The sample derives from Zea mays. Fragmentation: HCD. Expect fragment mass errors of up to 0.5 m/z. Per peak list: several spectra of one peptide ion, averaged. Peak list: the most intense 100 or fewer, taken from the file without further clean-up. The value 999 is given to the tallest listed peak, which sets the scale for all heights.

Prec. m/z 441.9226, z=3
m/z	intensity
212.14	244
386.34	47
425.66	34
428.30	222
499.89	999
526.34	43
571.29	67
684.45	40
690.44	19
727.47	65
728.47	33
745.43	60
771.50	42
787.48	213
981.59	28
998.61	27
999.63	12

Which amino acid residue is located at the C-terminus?
Arginine, i.e. R.

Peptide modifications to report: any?
No modification to report.

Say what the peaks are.
y8²⁺ 499.89, b4²⁺ 212.14, y3 428.30, y6 787.48, y4-NH3 526.34, y8-NH3 981.59, y8 998.61, y5 690.44, y8 iso1 999.63

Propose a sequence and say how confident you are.
VLLPNPFDRPR [near certain, 99%]

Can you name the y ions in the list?
y3, y5, y6 and y8.

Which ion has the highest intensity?
The peak at m/z 499.89 comes from y8²⁺, that is, the last 8 residues (PNPFDRPR), charge 2+.